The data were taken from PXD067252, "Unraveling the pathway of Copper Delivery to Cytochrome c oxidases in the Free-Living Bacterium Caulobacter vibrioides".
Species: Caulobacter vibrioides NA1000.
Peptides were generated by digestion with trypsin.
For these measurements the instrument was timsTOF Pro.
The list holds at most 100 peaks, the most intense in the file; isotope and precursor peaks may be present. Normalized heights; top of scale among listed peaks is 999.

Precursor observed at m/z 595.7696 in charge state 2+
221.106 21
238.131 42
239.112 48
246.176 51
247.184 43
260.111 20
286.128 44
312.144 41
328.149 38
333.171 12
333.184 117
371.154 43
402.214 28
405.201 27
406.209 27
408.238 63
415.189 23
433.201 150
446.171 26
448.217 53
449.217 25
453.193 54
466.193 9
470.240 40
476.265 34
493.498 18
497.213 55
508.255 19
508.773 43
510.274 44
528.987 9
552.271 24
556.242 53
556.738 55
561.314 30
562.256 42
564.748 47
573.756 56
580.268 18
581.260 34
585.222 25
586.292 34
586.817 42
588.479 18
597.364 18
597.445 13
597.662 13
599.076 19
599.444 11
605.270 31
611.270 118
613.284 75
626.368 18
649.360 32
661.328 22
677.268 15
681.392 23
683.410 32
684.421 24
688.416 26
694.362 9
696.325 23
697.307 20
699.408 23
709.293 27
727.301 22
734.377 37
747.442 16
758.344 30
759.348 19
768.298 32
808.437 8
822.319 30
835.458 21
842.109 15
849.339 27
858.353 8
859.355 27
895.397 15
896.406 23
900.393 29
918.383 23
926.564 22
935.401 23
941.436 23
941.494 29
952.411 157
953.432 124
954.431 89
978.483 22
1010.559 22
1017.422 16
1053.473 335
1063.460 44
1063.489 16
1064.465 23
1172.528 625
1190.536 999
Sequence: HTGHFYDSAR [confident]
Modifications: none | Elemental formula: C52H71N17O16 | Calculated mass: 1189.5265 Da | Backbone bonds with an ion: 7 of 9 | Neutral mass: 1189.525 Da | Order taken from the database: S8-R10
Matched peaks:
* 221.106 = b2-H2O
* 239.112 = b2
* 333.184 = y3
* 371.154 = y6-NH3²⁺
* 415.189 = b4-H2O
* 433.201 = b4
* 448.217 = y4
* 449.217 = y4 iso1
* 562.256 = b5-H2O
* 580.268 = b5
* 611.270 = y5
* 758.344 = y6
* 759.348 = y6 iso1
* 858.353 = b7
* 895.397 = y7
* 935.401 = y8-NH3
* 952.411 = y8
* 1053.473 = y9